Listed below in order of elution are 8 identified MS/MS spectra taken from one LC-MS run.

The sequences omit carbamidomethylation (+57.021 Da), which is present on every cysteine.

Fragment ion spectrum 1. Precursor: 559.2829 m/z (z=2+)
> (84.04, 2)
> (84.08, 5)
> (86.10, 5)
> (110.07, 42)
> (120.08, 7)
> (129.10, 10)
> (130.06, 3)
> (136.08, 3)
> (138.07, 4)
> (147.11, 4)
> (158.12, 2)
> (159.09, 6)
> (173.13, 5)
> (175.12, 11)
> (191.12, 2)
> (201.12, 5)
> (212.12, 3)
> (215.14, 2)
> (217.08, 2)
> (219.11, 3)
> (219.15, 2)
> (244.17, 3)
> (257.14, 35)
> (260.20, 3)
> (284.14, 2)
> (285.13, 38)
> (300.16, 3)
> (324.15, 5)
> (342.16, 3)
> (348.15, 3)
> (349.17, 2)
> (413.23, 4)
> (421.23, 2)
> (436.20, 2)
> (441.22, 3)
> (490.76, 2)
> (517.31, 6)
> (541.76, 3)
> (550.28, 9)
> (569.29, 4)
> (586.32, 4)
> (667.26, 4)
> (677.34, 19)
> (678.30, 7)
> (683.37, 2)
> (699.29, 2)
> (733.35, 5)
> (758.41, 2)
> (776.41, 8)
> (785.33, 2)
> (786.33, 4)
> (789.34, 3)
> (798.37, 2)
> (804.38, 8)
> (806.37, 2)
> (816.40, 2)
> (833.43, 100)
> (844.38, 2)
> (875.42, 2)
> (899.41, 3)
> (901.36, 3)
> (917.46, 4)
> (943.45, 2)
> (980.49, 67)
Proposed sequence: HFGVCGSVVR
Chance of being right: 0.99
Could also be: n/a
Matched peaks:
> (84.04, 2) ?
> (84.08, 5) ?
> (86.10, 5) ?
> (110.07, 42) immonium H
> (120.08, 7) immonium F
> (129.10, 10) ?
> (130.06, 3) ?
> (136.08, 3) ?
> (138.07, 4) ?
> (147.11, 4) ?
> (158.12, 2) ?
> (159.09, 6) ?
> (173.13, 5) ?
> (175.12, 11) y1
> (191.12, 2) ?
> (201.12, 5) ?
> (212.12, 3) ?
> (215.14, 2) ?
> (217.08, 2) ?
> (219.11, 3) ?
> (219.15, 2) ?
> (244.17, 3) ?
> (257.14, 35) a2
> (260.20, 3) ?
> (284.14, 2) ?
> (285.13, 38) b2
> (300.16, 3) ?
> (324.15, 5) b3-H2O
> (342.16, 3) b3
> (348.15, 3) ?
> (349.17, 2) ?
> (413.23, 4) a4
> (421.23, 2) ?
> (436.20, 2) ?
> (441.22, 3) b4
> (490.76, 2) y9++
> (517.31, 6) y5
> (541.76, 3) ?
> (550.28, 9) p-H2O++
> (569.29, 4) ?
> (586.32, 4) ?
> (667.26, 4) ?
> (677.34, 19) y6
> (678.30, 7) ?
> (683.37, 2) ?
> (699.29, 2) ?
> (733.35, 5) ?
> (758.41, 2) ?
> (776.41, 8) y7
> (785.33, 2) ?
> (786.33, 4) ?
> (789.34, 3) ?
> (798.37, 2) ?
> (804.38, 8) ?
> (806.37, 2) ?
> (816.40, 2) y8-NH3
> (833.43, 100) y8
> (844.38, 2) b8
> (875.42, 2) ?
> (899.41, 3) ?
> (901.36, 3) ?
> (917.46, 4) ?
> (943.45, 2) b9
> (980.49, 67) y9

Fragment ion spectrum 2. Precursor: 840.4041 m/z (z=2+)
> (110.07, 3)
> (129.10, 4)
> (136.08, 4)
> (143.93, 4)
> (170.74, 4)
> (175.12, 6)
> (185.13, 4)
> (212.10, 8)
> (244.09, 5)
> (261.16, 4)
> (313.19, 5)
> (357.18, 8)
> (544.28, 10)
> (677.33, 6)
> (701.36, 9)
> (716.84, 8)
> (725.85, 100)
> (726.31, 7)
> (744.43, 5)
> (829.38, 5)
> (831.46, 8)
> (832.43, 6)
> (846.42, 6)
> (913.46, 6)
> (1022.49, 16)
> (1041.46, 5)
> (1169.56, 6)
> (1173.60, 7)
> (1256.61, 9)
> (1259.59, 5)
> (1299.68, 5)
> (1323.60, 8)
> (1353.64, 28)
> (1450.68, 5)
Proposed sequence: SAAPPSFSSFPASSSPR
Chance of being right: 0.90
Could also be: n/a
Matched peaks:
> (110.07, 3) ?
> (129.10, 4) ?
> (136.08, 4) ?
> (143.93, 4) ?
> (170.74, 4) ?
> (175.12, 6) y1
> (185.13, 4) ?
> (212.10, 8) b3-H2O
> (244.09, 5) ?
> (261.16, 4) ?
> (313.19, 5) ?
> (357.18, 8) ?
> (544.28, 10) ?
> (677.33, 6) y13++
> (701.36, 9) y7
> (716.84, 8) y14-H2O++
> (725.85, 100) y14++
> (726.31, 7) ?
> (744.43, 5) ?
> (829.38, 5) ?
> (831.46, 8) ?
> (832.43, 6) ?
> (846.42, 6) ?
> (913.46, 6) ?
> (1022.49, 16) y10
> (1041.46, 5) ?
> (1169.56, 6) y11
> (1173.60, 7) ?
> (1256.61, 9) y12
> (1259.59, 5) ?
> (1299.68, 5) ?
> (1323.60, 8) ?
> (1353.64, 28) y13
> (1450.68, 5) ?

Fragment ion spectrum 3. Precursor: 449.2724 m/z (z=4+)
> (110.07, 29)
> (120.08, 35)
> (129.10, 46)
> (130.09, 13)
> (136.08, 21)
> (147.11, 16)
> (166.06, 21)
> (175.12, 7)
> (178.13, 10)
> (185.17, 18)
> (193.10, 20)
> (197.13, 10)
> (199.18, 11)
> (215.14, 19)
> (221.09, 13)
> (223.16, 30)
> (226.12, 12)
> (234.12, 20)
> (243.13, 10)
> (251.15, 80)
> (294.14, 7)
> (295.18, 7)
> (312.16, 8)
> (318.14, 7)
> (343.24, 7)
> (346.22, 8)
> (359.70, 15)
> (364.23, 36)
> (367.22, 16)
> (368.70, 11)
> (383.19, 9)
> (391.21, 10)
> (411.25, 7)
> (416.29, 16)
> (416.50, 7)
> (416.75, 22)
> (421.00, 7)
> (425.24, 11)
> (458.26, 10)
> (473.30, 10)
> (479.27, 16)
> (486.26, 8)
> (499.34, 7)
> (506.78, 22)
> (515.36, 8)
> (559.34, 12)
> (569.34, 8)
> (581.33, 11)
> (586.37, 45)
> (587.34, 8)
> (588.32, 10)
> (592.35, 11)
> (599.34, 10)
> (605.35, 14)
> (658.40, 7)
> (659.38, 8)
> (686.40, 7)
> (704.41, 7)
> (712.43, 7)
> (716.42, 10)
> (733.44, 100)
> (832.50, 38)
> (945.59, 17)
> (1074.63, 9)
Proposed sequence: LHLLDKELVFSRPVK
Chance of being right: 0.99
Could also be: n/a
Matched peaks:
> (110.07, 29) immonium H
> (120.08, 35) immonium F
> (129.10, 46) y1-H2O
> (130.09, 13) y1-NH3
> (136.08, 21) ?
> (147.11, 16) y1
> (166.06, 21) ?
> (175.12, 7) ?
> (178.13, 10) ?
> (185.17, 18) ?
> (193.10, 20) ?
> (197.13, 10) int(PV)
> (199.18, 11) ?
> (215.14, 19) int(EL-CO)
> (221.09, 13) ?
> (223.16, 30) a2
> (226.12, 12) ?
> (234.12, 20) ?
> (243.13, 10) int(EL)
> (251.15, 80) b2
> (294.14, 7) ?
> (295.18, 7) ?
> (312.16, 8) ?
> (318.14, 7) ?
> (343.24, 7) y3
> (346.22, 8) b3-H2O
> (359.70, 15) ?
> (364.23, 36) b3
> (367.22, 16) y6++
> (368.70, 11) ?
> (383.19, 9) ?
> (391.21, 10) int(FSR)
> (411.25, 7) ?
> (416.29, 16) ?
> (416.50, 7) ?
> (416.75, 22) y7++
> (421.00, 7) y14++++
> (425.24, 11) b7++
> (458.26, 10) ?
> (473.30, 10) y8++
> (479.27, 16) ?
> (486.26, 8) int(LDKE)
> (499.34, 7) y4
> (506.78, 22) ?
> (515.36, 8) ?
> (559.34, 12) ?
> (569.34, 8) y5-NH3
> (581.33, 11) ?
> (586.37, 45) ?
> (587.34, 8) ?
> (588.32, 10) ?
> (592.35, 11) b5
> (599.34, 10) ?
> (605.35, 14) ?
> (658.40, 7) ?
> (659.38, 8) y11++
> (686.40, 7) ?
> (704.41, 7) ?
> (712.43, 7) ?
> (716.42, 10) y6-NH3
> (733.44, 100) y6
> (832.50, 38) y7
> (945.59, 17) y8
> (1074.63, 9) y9

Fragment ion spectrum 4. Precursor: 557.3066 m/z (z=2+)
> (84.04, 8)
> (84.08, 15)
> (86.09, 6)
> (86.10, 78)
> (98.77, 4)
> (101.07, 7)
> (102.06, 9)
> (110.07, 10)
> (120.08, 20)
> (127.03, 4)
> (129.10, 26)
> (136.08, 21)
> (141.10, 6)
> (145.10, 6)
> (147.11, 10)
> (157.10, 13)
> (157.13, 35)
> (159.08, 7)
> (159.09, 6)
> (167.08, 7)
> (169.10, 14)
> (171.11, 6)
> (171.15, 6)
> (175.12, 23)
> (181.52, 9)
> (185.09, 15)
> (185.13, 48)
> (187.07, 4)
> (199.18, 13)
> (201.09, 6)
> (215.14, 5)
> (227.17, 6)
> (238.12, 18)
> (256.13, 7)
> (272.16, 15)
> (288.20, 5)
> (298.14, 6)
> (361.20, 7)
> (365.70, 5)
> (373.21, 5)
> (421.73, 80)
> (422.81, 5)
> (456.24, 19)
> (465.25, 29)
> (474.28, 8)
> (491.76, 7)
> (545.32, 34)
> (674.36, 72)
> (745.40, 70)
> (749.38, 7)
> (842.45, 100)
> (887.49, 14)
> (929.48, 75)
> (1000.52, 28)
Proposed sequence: LASPAEALWR
Chance of being right: 0.99
Could also be: n/a
Matched peaks:
> (84.04, 8) immonium E-H2O
> (84.08, 15) ?
> (86.09, 6) ?
> (86.10, 78) immonium L/I
> (98.77, 4) ?
> (101.07, 7) ?
> (102.06, 9) immonium E
> (110.07, 10) ?
> (120.08, 20) ?
> (127.03, 4) ?
> (129.10, 26) ?
> (136.08, 21) ?
> (141.10, 6) int(PA-CO)
> (145.10, 6) ?
> (147.11, 10) ?
> (157.10, 13) int(SP-CO)
> (157.13, 35) a2
> (159.08, 7) int(AS)
> (159.09, 6) immonium W
> (167.08, 7) int(SP-H2O)
> (169.10, 14) int(PA)
> (171.11, 6) ?
> (171.15, 6) ?
> (175.12, 23) y1
> (181.52, 9) ?
> (185.09, 15) int(SP)
> (185.13, 48) b2
> (187.07, 4) ?
> (199.18, 13) ?
> (201.09, 6) int(AE)
> (215.14, 5) ?
> (227.17, 6) ?
> (238.12, 18) int(ASP-H2O)
> (256.13, 7) int(ASP)
> (272.16, 15) b3
> (288.20, 5) ?
> (298.14, 6) int(PAE)
> (361.20, 7) y2
> (365.70, 5) ?
> (373.21, 5) ?
> (421.73, 80) y7++
> (422.81, 5) ?
> (456.24, 19) y8-H2O++
> (465.25, 29) y8++
> (474.28, 8) y3
> (491.76, 7) y9-H2O++
> (545.32, 34) y4
> (674.36, 72) y5
> (745.40, 70) y6
> (749.38, 7) ?
> (842.45, 100) y7
> (887.49, 14) ?
> (929.48, 75) y8
> (1000.52, 28) y9

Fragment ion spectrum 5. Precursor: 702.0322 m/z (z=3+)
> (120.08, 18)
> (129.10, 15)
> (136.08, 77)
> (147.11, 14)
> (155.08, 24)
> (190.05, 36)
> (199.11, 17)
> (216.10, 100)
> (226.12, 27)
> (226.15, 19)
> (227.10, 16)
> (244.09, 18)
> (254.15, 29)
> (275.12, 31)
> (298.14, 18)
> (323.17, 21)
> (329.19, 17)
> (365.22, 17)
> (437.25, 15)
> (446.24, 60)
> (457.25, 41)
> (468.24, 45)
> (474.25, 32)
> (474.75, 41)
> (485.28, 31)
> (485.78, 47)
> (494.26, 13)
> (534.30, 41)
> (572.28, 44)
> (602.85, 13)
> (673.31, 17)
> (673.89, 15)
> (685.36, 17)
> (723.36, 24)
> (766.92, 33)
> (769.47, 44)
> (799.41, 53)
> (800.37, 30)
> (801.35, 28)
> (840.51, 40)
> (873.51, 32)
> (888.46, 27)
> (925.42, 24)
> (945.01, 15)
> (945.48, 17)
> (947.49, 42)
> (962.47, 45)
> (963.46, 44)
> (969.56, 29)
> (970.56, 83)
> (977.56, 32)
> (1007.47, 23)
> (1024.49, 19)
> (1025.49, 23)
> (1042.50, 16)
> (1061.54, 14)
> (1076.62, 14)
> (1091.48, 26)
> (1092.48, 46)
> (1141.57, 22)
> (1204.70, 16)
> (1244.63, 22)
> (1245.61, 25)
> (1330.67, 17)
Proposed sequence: TNLNEGEAAGAVHAPLLPMAK
Chance of being right: 0.99
Could also be: n/a
Matched peaks:
> (120.08, 18) ?
> (129.10, 15) y1-H2O
> (136.08, 77) ?
> (147.11, 14) y1
> (155.08, 24) ?
> (190.05, 36) ?
> (199.11, 17) ?
> (216.10, 100) b2
> (226.12, 27) ?
> (226.15, 19) ?
> (227.10, 16) ?
> (244.09, 18) ?
> (254.15, 29) ?
> (275.12, 31) ?
> (298.14, 18) ?
> (323.17, 21) ?
> (329.19, 17) b3
> (365.22, 17) ?
> (437.25, 15) ?
> (446.24, 60) y4
> (457.25, 41) ?
> (468.24, 45) ?
> (474.25, 32) ?
> (474.75, 41) ?
> (485.28, 31) ?
> (485.78, 47) ?
> (494.26, 13) ?
> (534.30, 41) ?
> (572.28, 44) ?
> (602.85, 13) y12++
> (673.31, 17) ?
> (673.89, 15) y14++
> (685.36, 17) ?
> (723.36, 24) ?
> (766.92, 33) y16++
> (769.47, 44) y7
> (799.41, 53) ?
> (800.37, 30) ?
> (801.35, 28) ?
> (840.51, 40) y8
> (873.51, 32) ?
> (888.46, 27) y18++
> (925.42, 24) ?
> (945.01, 15) y19++
> (945.48, 17) ?
> (947.49, 42) ?
> (962.47, 45) ?
> (963.46, 44) ?
> (969.56, 29) ?
> (970.56, 83) ?
> (977.56, 32) y9
> (1007.47, 23) ?
> (1024.49, 19) ?
> (1025.49, 23) ?
> (1042.50, 16) ?
> (1061.54, 14) ?
> (1076.62, 14) y10
> (1091.48, 26) ?
> (1092.48, 46) ?
> (1141.57, 22) ?
> (1204.70, 16) y12
> (1244.63, 22) ?
> (1245.61, 25) ?
> (1330.67, 17) ?
Further peaks fit a co-eluting peptide: HHFYSQYQPGVVDPEAPQEVEAFK, 4+, precursor 701.34. Ions: b2 275.12, y3 365.22, y4 494.26, y8 947.49, y11 1244.63

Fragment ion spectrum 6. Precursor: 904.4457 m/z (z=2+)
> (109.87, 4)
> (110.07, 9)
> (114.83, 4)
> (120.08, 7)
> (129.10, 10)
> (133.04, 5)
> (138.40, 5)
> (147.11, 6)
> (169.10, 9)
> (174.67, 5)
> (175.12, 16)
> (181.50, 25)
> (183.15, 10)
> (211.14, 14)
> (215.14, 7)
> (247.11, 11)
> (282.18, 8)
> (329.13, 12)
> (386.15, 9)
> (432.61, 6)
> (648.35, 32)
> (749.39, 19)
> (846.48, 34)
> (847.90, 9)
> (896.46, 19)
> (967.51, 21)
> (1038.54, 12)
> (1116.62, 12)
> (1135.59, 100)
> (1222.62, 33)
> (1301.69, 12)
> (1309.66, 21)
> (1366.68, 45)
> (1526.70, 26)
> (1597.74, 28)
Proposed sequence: LPACGSSPAAFTPFTQR
Chance of being right: 0.99
Could also be: n/a
Matched peaks:
> (109.87, 4) ?
> (110.07, 9) ?
> (114.83, 4) ?
> (120.08, 7) immonium F
> (129.10, 10) ?
> (133.04, 5) immonium C(cam)
> (138.40, 5) ?
> (147.11, 6) ?
> (169.10, 9) int(PA)
> (174.67, 5) ?
> (175.12, 16) y1
> (181.50, 25) ?
> (183.15, 10) a2
> (211.14, 14) b2
> (215.14, 7) ?
> (247.11, 11) ?
> (282.18, 8) b3
> (329.13, 12) int(PAC)
> (386.15, 9) ?
> (432.61, 6) ?
> (648.35, 32) y5
> (749.39, 19) y6
> (846.48, 34) ?
> (847.90, 9) y16++
> (896.46, 19) y7
> (967.51, 21) y8
> (1038.54, 12) y9
> (1116.62, 12) ?
> (1135.59, 100) y10
> (1222.62, 33) y11
> (1301.69, 12) ?
> (1309.66, 21) y12
> (1366.68, 45) y13
> (1526.70, 26) y14
> (1597.74, 28) y15

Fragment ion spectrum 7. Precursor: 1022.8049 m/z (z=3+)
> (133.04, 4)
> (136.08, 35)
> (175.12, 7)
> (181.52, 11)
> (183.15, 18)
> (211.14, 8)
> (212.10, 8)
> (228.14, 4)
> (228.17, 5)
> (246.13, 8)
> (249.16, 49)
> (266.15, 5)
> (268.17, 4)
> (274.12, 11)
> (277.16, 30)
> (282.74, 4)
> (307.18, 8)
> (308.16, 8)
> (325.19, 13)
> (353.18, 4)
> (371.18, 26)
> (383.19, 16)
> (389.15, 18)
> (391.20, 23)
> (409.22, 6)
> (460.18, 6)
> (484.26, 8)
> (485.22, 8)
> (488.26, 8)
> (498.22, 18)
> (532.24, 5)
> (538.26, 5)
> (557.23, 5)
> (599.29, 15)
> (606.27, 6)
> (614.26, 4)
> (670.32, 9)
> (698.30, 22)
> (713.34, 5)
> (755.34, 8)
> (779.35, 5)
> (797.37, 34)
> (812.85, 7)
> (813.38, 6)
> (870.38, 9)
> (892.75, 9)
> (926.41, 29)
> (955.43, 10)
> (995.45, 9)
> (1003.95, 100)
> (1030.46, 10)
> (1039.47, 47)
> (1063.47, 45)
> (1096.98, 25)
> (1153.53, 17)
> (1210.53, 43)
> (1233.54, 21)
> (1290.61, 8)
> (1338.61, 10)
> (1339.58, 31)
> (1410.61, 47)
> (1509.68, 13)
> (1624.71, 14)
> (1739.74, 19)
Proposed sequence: YINPLCLDAPGIDDVAEFHEVCESFR
Chance of being right: 0.99
Could also be: n/a
Matched peaks:
> (133.04, 4) immonium C(cam)
> (136.08, 35) immonium Y
> (175.12, 7) y1
> (181.52, 11) ?
> (183.15, 18) int(PL-CO)
> (211.14, 8) int(PL)
> (212.10, 8) int(NP)
> (228.14, 4) int(IN)
> (228.17, 5) ?
> (246.13, 8) int(LC-CO)
> (249.16, 49) a2
> (266.15, 5) ?
> (268.17, 4) int(PGI)
> (274.12, 11) int(LC)
> (277.16, 30) b2
> (282.74, 4) ?
> (307.18, 8) ?
> (308.16, 8) ?
> (325.19, 13) int(INP)
> (353.18, 4) ?
> (371.18, 26) int(PLC)
> (383.19, 16) int(PGID)
> (389.15, 18) int(CLD)
> (391.20, 23) b3
> (409.22, 6) y3
> (460.18, 6) ?
> (484.26, 8) int(PLCL)
> (485.22, 8) int(NPLC)
> (488.26, 8) b4
> (498.22, 18) int(PGIDD)
> (532.24, 5) y8++
> (538.26, 5) y4
> (557.23, 5) ?
> (599.29, 15) int(PLCLD)
> (606.27, 6) ?
> (614.26, 4) ?
> (670.32, 9) ?
> (698.30, 22) y5
> (713.34, 5) ?
> (755.34, 8) y12++
> (779.35, 5) y6-H2O
> (797.37, 34) y6
> (812.85, 7) ?
> (813.38, 6) ?
> (870.38, 9) y14++
> (892.75, 9) y23+++
> (926.41, 29) y7
> (955.43, 10) y16++
> (995.45, 9) y17-NH3++
> (1003.95, 100) y17++
> (1030.46, 10) y18-H2O++
> (1039.47, 47) y18++
> (1063.47, 45) y8
> (1096.98, 25) y19++
> (1153.53, 17) y20++
> (1210.53, 43) y9
> (1233.54, 21) y21++
> (1290.61, 8) ?
> (1338.61, 10) y23++
> (1339.58, 31) y10
> (1410.61, 47) y11
> (1509.68, 13) y12
> (1624.71, 14) y13
> (1739.74, 19) y14

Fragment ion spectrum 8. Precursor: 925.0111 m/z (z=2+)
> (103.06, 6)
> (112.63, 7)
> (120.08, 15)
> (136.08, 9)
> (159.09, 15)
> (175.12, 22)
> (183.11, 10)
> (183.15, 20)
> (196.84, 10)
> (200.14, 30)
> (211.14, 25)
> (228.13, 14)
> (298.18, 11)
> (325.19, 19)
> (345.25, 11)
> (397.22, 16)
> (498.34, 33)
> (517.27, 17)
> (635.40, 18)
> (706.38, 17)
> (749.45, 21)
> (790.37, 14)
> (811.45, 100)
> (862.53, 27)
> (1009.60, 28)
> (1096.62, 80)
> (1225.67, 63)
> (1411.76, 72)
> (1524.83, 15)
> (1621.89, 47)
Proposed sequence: NLPLWESFLNHPLLR
Chance of being right: 0.99
Could also be: n/a
Matched peaks:
> (103.06, 6) ?
> (112.63, 7) ?
> (120.08, 15) immonium F
> (136.08, 9) ?
> (159.09, 15) immonium W
> (175.12, 22) y1
> (183.11, 10) ?
> (183.15, 20) int(LP-CO)
> (196.84, 10) ?
> (200.14, 30) a2
> (211.14, 25) int(LP)
> (228.13, 14) b2
> (298.18, 11) ?
> (325.19, 19) b3
> (345.25, 11) ?
> (397.22, 16) ?
> (498.34, 33) y4
> (517.27, 17) ?
> (635.40, 18) y5
> (706.38, 17) y11++
> (749.45, 21) y6
> (790.37, 14) ?
> (811.45, 100) y13++
> (862.53, 27) y7
> (1009.60, 28) y8
> (1096.62, 80) y9
> (1225.67, 63) y10
> (1411.76, 72) y11
> (1524.83, 15) y12
> (1621.89, 47) y13

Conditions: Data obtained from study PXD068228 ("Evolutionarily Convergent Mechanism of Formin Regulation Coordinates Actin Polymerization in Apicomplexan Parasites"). The sample under study is from Toxoplasma gondii ME49. Experimental condition: strain: ME49; extract: in-gel tryptic digest. Digestion of the proteins employed trypsin. Which instrument? Orbitrap Eclipse.